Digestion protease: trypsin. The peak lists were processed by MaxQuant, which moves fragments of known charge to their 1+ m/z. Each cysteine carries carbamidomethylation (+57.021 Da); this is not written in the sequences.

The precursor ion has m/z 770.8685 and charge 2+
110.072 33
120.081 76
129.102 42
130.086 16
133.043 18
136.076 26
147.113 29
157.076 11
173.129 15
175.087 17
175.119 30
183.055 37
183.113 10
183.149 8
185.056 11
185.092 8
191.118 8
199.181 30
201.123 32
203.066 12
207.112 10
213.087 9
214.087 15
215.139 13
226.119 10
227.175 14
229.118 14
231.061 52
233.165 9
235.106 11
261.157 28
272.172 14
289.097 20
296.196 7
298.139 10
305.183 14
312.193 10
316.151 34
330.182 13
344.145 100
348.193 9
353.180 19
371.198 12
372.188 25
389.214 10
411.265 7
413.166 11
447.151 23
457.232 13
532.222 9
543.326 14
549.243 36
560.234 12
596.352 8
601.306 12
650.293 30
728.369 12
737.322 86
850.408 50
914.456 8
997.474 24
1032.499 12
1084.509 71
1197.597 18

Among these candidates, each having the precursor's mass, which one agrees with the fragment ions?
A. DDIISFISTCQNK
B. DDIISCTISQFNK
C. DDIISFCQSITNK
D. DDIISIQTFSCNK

DDIISFISTCQNK, listed as A.

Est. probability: 0.99
Fragment annotation:
344.145: b(3)
737.322: y(6)
120.081: immonium F
1084.509: y(9)
231.061: b(2)
850.408: y(7)
129.102: y(1)-H2O
549.243: y(4)
316.151: a(3)
201.123: internal-IS
650.293: y(5)
199.181: internal-II-CO
147.113: y(1)
261.157: y(2)
372.188: y(3)-NH3
997.474: y(8)
289.097: internal-CQ
133.043: immonium C(cam)
1197.597: y(10)
130.086: y(1)-NH3
173.129: internal-IS-CO
227.175: internal-II
229.118: internal-DI
457.232: b(4)
330.182: internal-ISF-H2O
203.066: a(2)
235.106: internal-SF
389.214: y(3)
207.112: internal-SF-CO
183.113: internal-IS-H2O
348.193: internal-ISF
532.222: y(4)-NH3